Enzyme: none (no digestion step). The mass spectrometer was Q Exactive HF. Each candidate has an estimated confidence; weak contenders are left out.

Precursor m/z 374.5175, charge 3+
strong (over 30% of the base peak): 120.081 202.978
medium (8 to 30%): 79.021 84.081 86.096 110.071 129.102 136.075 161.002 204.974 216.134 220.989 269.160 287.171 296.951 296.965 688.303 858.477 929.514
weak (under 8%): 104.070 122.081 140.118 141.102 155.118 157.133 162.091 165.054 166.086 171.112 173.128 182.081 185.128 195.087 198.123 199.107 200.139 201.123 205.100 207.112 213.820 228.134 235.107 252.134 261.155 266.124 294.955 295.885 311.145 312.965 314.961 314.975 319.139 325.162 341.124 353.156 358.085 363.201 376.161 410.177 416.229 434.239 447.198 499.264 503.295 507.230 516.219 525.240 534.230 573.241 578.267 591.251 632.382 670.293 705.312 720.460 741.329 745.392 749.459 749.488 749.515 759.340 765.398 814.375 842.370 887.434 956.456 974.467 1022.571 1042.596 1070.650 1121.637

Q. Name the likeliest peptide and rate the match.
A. FSKAPGSAGHY (99%)

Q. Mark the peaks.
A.
m/z 182.081: y1
m/z 319.139: y2
m/z 376.161: y3
m/z 447.198: y4
m/z 534.230: y5
m/z 591.251: y6
m/z 688.303: y7
m/z 759.340: y8
m/z 887.434: y9
m/z 974.467: y10
m/z 235.107: b2
m/z 363.201: b3
m/z 434.239: b4
m/z 516.219: y5-H2O
m/z 573.241: y6-H2O
m/z 670.293: y7-H2O
m/z 741.329: y8-H2O
m/z 956.456: y10-H2O
m/z 416.229: b4-H2O
m/z 207.112: a2
m/z 266.124: int(AGH)
m/z 269.160: int(SKA-H2O)
m/z 287.171: int(SKA)
m/z 353.156: int(SAGH)
m/z 507.230: int(PGSAGH)
m/z 84.081: imm(K-NH3)
m/z 110.071: imm(H)
m/z 120.081: imm(F)
m/z 136.075: imm(Y)

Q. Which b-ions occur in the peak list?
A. b2, b3 and b4.

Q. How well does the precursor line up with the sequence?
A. The error is +0.5 ppm relative to the theoretical m/z of 374.5173.